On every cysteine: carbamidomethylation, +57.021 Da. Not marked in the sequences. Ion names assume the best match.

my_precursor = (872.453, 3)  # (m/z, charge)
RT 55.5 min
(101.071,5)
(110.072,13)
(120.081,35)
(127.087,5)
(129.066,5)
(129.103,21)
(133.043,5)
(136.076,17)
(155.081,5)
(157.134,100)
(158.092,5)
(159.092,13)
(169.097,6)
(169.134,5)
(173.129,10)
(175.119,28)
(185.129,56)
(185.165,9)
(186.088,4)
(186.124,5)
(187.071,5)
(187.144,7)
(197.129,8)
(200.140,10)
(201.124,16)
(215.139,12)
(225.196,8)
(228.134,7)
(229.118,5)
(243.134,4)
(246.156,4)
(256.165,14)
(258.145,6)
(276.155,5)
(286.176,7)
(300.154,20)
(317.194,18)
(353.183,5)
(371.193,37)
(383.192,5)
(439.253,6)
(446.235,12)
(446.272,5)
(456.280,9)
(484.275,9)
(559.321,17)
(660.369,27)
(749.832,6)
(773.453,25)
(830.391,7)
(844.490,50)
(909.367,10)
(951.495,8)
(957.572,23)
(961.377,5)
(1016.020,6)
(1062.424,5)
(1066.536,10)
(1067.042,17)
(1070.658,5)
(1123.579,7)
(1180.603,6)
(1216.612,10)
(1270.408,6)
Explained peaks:
- y1, 175.119
- y2, 246.156
- y3, 317.194
- y4, 446.235
- y5, 559.321
- y6, 660.369
- y7, 773.453
- y8, 844.490
- y9, 957.572
- y10, 1070.658
- y18^2+, 951.495
- y19^2+, 1016.020
- y20^2+, 1066.536
- y22^2+, 1180.603
- b2, 185.129
- b3, 256.165
- b4, 371.193
- b5, 484.275
- y1-NH3, 158.092
- b4-H2O, 353.183
- a2, 157.134
- a5, 456.280
- GA-CO internal, 101.071
- GA internal, 129.066
- AN internal, 186.088
- AD internal, 187.071
- IT-CO internal, 187.144
- IT-H2O internal, 197.129
- NL-CO internal, 200.140
- DI-CO internal, 201.124
- IT internal, 215.139
- NL internal, 228.134
- DI internal, 229.118
- IE internal, 243.134
- ALT internal, 286.176
- LAD internal, 300.154
- imm C(cam), 133.043
- y20^2+ isotope, 1067.042
Candidates:
* ALADITEGCRSEGANLLALTIEAAR: almost certain
Modified residues: only the fixed ones | Bonds covered: 16 of 24 | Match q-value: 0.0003

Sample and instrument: The specimen is from Macrostomum lignano. Sample details: strain: DV1. Proteins were proteolysed with trypsin. Recorded with HCD fragmentation (instrument: Q Exactive).